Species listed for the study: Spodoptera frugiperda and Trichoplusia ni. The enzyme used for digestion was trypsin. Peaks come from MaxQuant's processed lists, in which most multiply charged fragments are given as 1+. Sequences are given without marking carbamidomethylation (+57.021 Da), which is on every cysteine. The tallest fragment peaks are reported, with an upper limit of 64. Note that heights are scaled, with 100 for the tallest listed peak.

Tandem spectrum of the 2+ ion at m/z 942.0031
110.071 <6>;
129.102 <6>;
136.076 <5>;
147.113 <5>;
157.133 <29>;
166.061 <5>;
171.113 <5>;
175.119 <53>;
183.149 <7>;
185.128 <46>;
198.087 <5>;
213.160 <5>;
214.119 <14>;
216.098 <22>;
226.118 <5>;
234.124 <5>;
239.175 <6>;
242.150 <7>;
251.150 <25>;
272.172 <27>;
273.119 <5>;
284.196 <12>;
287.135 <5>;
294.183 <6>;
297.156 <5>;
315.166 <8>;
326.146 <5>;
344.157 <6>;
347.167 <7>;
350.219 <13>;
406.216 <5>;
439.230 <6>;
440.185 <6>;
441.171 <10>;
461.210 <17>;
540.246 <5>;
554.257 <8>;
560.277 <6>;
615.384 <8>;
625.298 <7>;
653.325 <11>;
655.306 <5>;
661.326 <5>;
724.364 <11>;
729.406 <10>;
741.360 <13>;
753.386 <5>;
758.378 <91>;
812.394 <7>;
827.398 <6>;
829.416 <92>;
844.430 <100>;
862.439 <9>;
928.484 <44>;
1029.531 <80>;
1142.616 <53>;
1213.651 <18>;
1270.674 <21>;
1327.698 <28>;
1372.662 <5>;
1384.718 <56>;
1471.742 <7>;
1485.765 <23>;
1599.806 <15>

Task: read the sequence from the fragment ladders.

Precursor (2+) at m/z 942.0031: neutral mass 1881.992 Da.

The y series is read from the C-terminus and starts from water plus a proton (19.018):
y1 175.119: +156.101 = R
y3 347.167: +172.048 = possibly D + G (order not shown)
y4 461.210: +114.043 = N
y5 560.277: +99.067 = V
y6 661.326: +101.049 = T
y7 758.378: +97.052 = P
y8 829.416: +71.038 = A
y9 928.484: +99.068 = V
y10 1029.531: +101.047 = T
y11 1142.616: +113.085 = L/I
y12 1213.651: +71.035 = A
y13 1270.674: +57.023 = G
y14 1327.698: +57.024 = G
y15 1384.718: +57.020 = G
y16 1485.765: +101.047 = T
y17 1599.806: +114.041 = N
Delta mass, final y ion to intact peptide (MH+): 283.19 = residues left unassigned

From the N-terminus, the b series, with one proton (1.007) as its origin:
b2 185.128: +184.121 = possibly A + L/I (order not shown)
b3 284.196: +99.068 = V

Reading, N- to C-terminus: [184.121]VNTGGGALTVAPTVN[172.048]R (unresolved stretches are given as masses). L is written for L/I.

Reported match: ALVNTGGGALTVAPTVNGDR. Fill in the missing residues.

The gap of 184.121 is AL, calculated 184.121.
The gap of 172.048 is GD, calculated 172.048.
Total: 1881.991 Da calculated, 1881.992 Da from the precursor.

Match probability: 0.99
Peak identities: 829.416 -> y8; 758.378 -> y7; 1029.531 -> y10; 1384.718 -> y15; 1142.616 -> y11; 175.119 -> y1; 185.128 -> b2; 928.484 -> y9; 157.133 -> a2; 1327.698 -> y14; 1485.765 -> y16; 216.098 -> internal NT; 1270.674 -> y13; 1213.651 -> y12; 461.210 -> y4; 1599.806 -> y17; 214.119 -> internal VN; 284.196 -> b3; 724.364 -> b9-NH3; 653.325 -> b8-NH3; 315.166 -> internal VNT; 242.150 -> internal GAL; 812.394 -> y8-NH3; 347.167 -> y3; 560.277 -> y5; 213.160 -> internal LV; 297.156 -> internal VNT-H2O; 198.087 -> internal NT-H2O; 171.113 -> internal VA; 661.326 -> y6; 273.119 -> y2-NH3